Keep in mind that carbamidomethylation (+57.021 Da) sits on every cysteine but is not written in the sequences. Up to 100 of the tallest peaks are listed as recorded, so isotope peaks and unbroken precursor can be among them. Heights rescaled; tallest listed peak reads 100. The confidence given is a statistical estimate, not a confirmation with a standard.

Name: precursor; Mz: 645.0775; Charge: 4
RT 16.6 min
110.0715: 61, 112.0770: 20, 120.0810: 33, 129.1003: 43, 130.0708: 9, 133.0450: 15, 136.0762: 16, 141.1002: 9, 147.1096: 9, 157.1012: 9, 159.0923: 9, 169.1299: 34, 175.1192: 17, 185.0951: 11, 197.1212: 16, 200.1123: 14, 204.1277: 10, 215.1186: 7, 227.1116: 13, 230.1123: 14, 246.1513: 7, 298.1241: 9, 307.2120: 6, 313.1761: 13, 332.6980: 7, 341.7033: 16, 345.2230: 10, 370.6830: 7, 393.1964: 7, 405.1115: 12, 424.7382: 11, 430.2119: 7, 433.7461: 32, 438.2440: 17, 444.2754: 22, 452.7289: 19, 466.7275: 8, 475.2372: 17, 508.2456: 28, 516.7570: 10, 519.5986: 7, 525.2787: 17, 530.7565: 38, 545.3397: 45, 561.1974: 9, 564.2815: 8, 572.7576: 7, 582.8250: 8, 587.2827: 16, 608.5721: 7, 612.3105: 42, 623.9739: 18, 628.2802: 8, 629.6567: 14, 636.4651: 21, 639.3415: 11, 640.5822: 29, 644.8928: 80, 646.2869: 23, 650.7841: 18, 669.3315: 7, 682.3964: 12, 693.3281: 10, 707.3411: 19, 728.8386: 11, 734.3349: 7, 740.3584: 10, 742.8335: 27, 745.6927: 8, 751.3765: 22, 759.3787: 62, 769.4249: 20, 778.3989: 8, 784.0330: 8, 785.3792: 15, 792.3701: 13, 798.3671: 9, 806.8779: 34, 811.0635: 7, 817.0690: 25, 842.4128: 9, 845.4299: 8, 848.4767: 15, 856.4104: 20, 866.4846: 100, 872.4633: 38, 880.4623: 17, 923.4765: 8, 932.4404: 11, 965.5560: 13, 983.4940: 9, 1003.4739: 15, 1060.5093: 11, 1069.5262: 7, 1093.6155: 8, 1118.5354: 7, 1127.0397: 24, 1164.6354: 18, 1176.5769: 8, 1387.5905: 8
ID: KPVDEYK(+27.99)DCHLAQVPSHTVVAR
Conf.: 0.90
Mods: formylation on K7
Elemental formula: C112H177N33O35S
Calculated monoisotopic mass: 2576.2806 Da
Precursor mass error: +0.1 ppm
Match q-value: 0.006
Neutral mass: 2576.281 Da
Stretches of unproven order: E5-Y6, C9-H10, T18-V19
Ion assignments:
immonium H	110.0715
immonium Y	136.0762
y1	175.1192
y2	246.1513
b3-H2O	307.2120
y6-H2O++	332.6980
y6++	341.7033
y3	345.2230
y8-H2O++	424.7382
y8++	433.7461
y5	545.3397
y11++	582.8250
parent-H2O++++	640.5822
b10++	650.7841
y6	682.3964
b12-NH3++	734.3349
b12++	742.8335
y7	769.4249
b13-NH3++	798.3671
b13++	806.8779
y21+++	817.0690
y15++	845.4299
y8-H2O	848.4767
b14++	856.4104
y8	866.4846
y16++	923.4765
y9	965.5560
b8	1003.4739
y18-H2O++	1060.5093
y18++	1069.5262
y10	1093.6155
y19-NH3++	1118.5354
y19++	1127.0397
y11	1164.6354
y20++	1176.5769

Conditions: The sample was taken from Homo sapiens. The sample: material: amniotic fluid. Digestion: trypsin. Instrument used: Orbitrap Exploris 480.